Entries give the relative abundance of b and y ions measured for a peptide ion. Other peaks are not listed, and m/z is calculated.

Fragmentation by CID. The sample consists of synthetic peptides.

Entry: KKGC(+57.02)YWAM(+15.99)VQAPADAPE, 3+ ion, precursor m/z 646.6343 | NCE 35
245.113	11.0 [y2]
599.267	1.0 [y6]
634.799	4.0 [b10(2+)]
637.313	4.0 [b5]
670.304	2.0 [y7]
754.363	2.0 [b13(2+)]
811.876	5.0 [b14(2+)]
847.395	100.0 [b15(2+)]
895.921	3.0 [b16(2+)]
905.400	2.0 [y16(2+)]

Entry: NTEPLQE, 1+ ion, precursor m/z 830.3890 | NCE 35
276.119	4.0 [y2]
345.140	1.0 [b3]
389.203	2.0 [y3]
486.256	100.0 [y4]
555.277	5.0 [b5]
615.298	7.0 [y5]
683.336	28.0 [b6]
716.346	2.0 [y6]

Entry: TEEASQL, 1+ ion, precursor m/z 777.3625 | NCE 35
231.098	3.0 [b2]
260.160	5.0 [y2]
347.193	16.0 [y3]
360.140	8.0 [b3]
418.230	8.0 [y4]
431.177	29.0 [b4]
518.209	30.0 [b5]
547.272	38.0 [y5]
646.268	100.0 [b6]

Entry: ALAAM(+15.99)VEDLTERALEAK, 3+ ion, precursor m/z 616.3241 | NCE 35
185.128	2.0 [b2]
256.166	2.0 [b3]
459.256	1.0 [y8(2+)]
515.798	1.0 [y9(2+)]
531.314	3.0 [y5]
573.307	3.0 [b6]
637.833	7.0 [y11(2+)]
687.415	10.0 [y6]
760.885	16.0 [y13(2+)]
796.403	25.0 [y14(2+)]
815.411	2.0 [b15(2+)]
816.457	1.0 [y7]
831.922	100.0 [y15(2+)]

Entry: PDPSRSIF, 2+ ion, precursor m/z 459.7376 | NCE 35
166.086	4.0 [y1]
213.087	38.0 [b2]
353.698	36.0 [y6(2+)]
377.198	17.0 [b7(2+)]
411.211	2.0 [y7(2+)]
609.336	2.0 [y5]
640.305	1.0 [b6]
706.388	100.0 [y6]
753.389	7.0 [b7]
821.415	6.0 [y7]

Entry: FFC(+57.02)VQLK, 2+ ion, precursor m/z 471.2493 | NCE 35
147.113	2.0 [y1]
260.197	3.0 [y2]
295.144	20.0 [b2]
324.181	2.0 [y5(2+)]
388.255	5.0 [y3]
455.175	10.0 [b3]
487.324	13.0 [y4]
554.243	2.0 [b4]
647.354	100.0 [y5]
682.302	2.0 [b5]
794.423	10.0 [y6]
795.386	8.0 [b6]

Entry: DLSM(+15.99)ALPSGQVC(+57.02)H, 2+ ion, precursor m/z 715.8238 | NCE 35
316.107	1.0 [y2]
415.176	2.0 [y3]
534.223	8.0 [b5]
558.252	2.0 [y10(2+)]
600.256	3.0 [y5]
601.768	8.0 [y11(2+)]
647.307	46.0 [b6]
658.310	3.0 [y12(2+)]
687.288	5.0 [y6]
784.341	100.0 [y7]
831.392	2.0 [b8]
897.425	10.0 [y8]
968.462	5.0 [y9]
1016.472	2.0 [b10]
1115.497	3.0 [y10]
1275.571	2.0 [b12]

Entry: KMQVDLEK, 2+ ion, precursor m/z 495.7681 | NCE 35
147.113	4.0 [y1]
260.143	5.0 [b2]
276.155	3.0 [y2]
358.194	1.0 [b6(2+)]
388.201	2.0 [b3]
389.239	33.0 [y3]
431.721	3.0 [y7(2+)]
487.270	100.0 [b4]
504.266	5.0 [y4]
602.297	32.0 [b5]
603.335	17.0 [y5]
715.381	8.0 [b6]
731.393	32.0 [y6]
844.423	21.0 [b7]
862.434	74.0 [y7]

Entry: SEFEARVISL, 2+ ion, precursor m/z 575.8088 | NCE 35
217.082	9.0 [b2]
219.134	43.0 [y2]
332.218	5.0 [y3]
364.150	4.0 [b3]
410.203	3.0 [b7(2+)]
431.286	3.0 [y4]
466.745	14.0 [b8(2+)]
467.771	21.0 [y8(2+)]
493.193	5.0 [b4]
510.261	42.0 [b9(2+)]
532.293	1.0 [y9(2+)]
564.230	4.0 [b5]
587.388	6.0 [y5]
658.425	10.0 [y6]
720.331	7.0 [b6]
787.467	9.0 [y7]
819.400	18.0 [b7]
932.484	100.0 [b8]
934.536	23.0 [y8]
1019.516	9.0 [b9]